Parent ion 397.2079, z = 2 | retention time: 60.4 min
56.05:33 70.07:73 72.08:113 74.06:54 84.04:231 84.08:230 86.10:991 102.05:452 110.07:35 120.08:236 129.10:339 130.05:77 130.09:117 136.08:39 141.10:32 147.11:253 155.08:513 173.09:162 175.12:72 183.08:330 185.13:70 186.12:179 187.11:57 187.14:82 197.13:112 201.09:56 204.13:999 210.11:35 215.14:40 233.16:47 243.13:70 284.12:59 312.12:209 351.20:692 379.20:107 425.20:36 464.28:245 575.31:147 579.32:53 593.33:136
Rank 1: EAELFGK
Confidence: 99%
Modified residues: none
Chemical formula: C36H56N8O12
Precursor error: -0.7 ppm
Intensity explained: 79%
From protein: Leucine--tRNA ligase, cytoplasmic (CDC60, P26637)
Organism: Saccharomyces cerevisiae
Neutral mass: 792.401 Da
Peak identities:
84.04 → E-H2O immonium
84.08 → K-NH3 immonium
86.10 → L/I immonium
102.05 → a1
120.08 → F immonium
129.10 → y1-H2O
130.09 → y1-NH3
147.11 → y1
173.09 → a2
183.08 → b2-H2O
186.12 → y2-H2O
187.11 → y2-NH3
201.09 → b2
204.13 → y2
215.14 → internal-EL-CO
243.13 → internal-EL
312.12 → b3-H2O
351.20 → y3
425.20 → b4-H2O
464.28 → y4
575.31 → y5-H2O
593.33 → y5

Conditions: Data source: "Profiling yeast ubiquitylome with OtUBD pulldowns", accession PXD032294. The sample derives from Saccharomyces cerevisiae. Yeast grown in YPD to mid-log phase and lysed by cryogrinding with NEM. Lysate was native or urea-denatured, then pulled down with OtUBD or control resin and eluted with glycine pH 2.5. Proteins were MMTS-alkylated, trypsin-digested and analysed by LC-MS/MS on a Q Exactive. Conditions of this sample: material: whole cell lysate, affinity pulldown eluate; medium: YPD; time: mid-exponential phase. Cleaved with trypsin. Data were collected on Q Exactive.